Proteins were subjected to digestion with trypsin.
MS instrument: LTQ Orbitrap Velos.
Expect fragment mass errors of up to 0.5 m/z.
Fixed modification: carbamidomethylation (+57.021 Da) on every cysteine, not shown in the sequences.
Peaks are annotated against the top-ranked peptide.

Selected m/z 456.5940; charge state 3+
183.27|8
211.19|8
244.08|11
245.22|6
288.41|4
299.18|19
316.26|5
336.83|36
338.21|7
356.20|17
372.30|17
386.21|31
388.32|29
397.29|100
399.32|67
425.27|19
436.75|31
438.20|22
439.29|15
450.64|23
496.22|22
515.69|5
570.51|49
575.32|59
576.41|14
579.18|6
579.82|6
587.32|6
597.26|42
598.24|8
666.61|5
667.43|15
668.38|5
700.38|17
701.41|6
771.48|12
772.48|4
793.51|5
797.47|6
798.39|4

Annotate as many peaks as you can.
y2 +YR at 338.21, y3 +S at 425.27, y4 +A at 496.22, y5 +T at 597.26, y5(2+) at 299.18, y7 +PV at 793.51, y7(2+) at 397.29, b2 +LP at 211.19, b6 at 575.32, b6(2+) at 288.41, b7(2+) +P at 336.83, b8 +V at 771.48, b8(2+) at 386.21, b9(2+) +T at 436.75, b11(2+) +AS at 515.69, y7-H2O(2+) at 388.32, a2 at 183.27, y8-NH3(2+) or y8-H2O(2+) at 438.20, precursor-H2O(3+) at 450.64, b6 isotope at 576.41, y5 isotope at 598.24, b8 isotope at 772.48

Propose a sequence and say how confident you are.
LPPPAVPVTASYR
Probability: 0.99
Alternative assignments: none in contention

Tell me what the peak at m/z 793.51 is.
The peak at m/z 793.51 is the ion y7, which here means the last 7 residues (PVTASYR), charge 1+.

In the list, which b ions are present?
b2, b6, b7, b8, b9 and b11.

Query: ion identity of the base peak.
m/z 397.29 is labelled y7(2+), which refers to the last 7 residues (PVTASYR), charge 2+.